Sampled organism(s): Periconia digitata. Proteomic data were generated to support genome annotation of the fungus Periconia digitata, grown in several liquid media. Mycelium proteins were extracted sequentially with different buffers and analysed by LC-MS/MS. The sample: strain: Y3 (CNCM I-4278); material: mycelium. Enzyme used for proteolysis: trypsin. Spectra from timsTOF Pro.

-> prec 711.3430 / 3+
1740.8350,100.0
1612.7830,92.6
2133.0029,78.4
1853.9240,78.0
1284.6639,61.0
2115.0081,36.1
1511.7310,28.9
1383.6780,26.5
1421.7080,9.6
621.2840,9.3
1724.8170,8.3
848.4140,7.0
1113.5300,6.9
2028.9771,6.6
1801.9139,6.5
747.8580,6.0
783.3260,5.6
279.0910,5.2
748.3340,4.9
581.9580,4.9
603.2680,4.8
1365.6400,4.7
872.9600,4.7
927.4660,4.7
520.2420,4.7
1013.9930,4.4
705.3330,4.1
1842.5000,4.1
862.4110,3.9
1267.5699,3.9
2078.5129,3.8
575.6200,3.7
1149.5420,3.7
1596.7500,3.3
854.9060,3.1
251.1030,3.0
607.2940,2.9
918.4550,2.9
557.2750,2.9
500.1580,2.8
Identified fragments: 557.2750: y10^2; 1383.6780: y13; 1511.7310: y14; 1612.7830: y15; 1740.8350: y16; 1853.9240: y17; 927.4660: y17^2; 520.2420: b4; 621.2840: b5; 848.4140: b7; 1267.5699: y12-NH3; 747.8580: y14-NH3^2; 862.4110: y16-NH3^2; 918.4550: y17-H2O^2; 603.2680: b5-H2O; 251.1030: a2; 705.3330: precursor-H2O^3; 500.1580: internal PDGDD
Interpretation: DYIQTQVGNPDGDDKPNKK, 90%
Mods: none; Monoisotopic mass: 2131.0182 Da; Precursor mass error: -5.2 ppm; Share of listed intensity explained: 59%; Backbone bonds with an ion: 7 of 18; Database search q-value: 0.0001; Protein: Fructose-bisphosphate aldolase (PDIGIT_LOCUS13135, A0A9W4UQG6); Residues: 310-328; Organism: Periconia digitata; Measured neutral mass: 2131.007 Da; Stretches of unproven order: D1-Y2, G8-N9, P10-K19